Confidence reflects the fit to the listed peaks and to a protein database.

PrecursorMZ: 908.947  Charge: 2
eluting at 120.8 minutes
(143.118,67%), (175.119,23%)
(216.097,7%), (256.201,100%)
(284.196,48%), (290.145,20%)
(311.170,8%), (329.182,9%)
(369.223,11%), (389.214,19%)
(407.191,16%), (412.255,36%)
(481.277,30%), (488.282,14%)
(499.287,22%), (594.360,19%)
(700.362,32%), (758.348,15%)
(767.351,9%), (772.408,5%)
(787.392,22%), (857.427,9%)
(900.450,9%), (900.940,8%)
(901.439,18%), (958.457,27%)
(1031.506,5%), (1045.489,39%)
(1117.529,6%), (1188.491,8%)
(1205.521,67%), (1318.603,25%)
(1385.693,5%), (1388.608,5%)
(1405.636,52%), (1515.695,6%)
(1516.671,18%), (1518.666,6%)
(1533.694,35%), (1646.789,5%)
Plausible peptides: {"(cam)-LLQSLC(cam)SGNSPDVVDR": "80%"}
Measured neutral mass: 1815.879 Da
Fragment assignments: 175.119 = y_1, 290.145 = y_2, 389.214 = y_3, 488.282 = y_4, 700.362 = y_6, 787.392 = y_7, 901.439 = y_8, 958.457 = y_9, 1045.489 = y_10, 1205.521 = y_11, 1318.603 = y_12, 1405.636 = y_13, 1533.694 = y_14, 767.351 = y_14 2+, 1646.789 = y_15, 284.196 = b_2, 412.255 = b_3, 499.287 = b_4, 772.408 = b_6, 1117.529 = b_10, 1188.491 = y_11-NH3, 1388.608 = y_13-NH3, 1515.695 = y_14-H2O, 1516.671 = y_14-NH3, 758.348 = y_14-H2O 2+, 481.277 = b_4-H2O, 594.360 = b_5-H2O, 143.118 = a_1, 256.201 = a_2, 216.097 = internal-QS, 311.170 = internal-LQS-H2O, 329.182 = internal-LQS

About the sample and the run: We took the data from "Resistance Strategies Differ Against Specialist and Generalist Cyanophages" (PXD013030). Conditions of this sample: organism: Synechococcus; treatment: cyanophage infection. Digestion: trypsin. Recorded with HCD fragmentation (instrument: Q Exactive).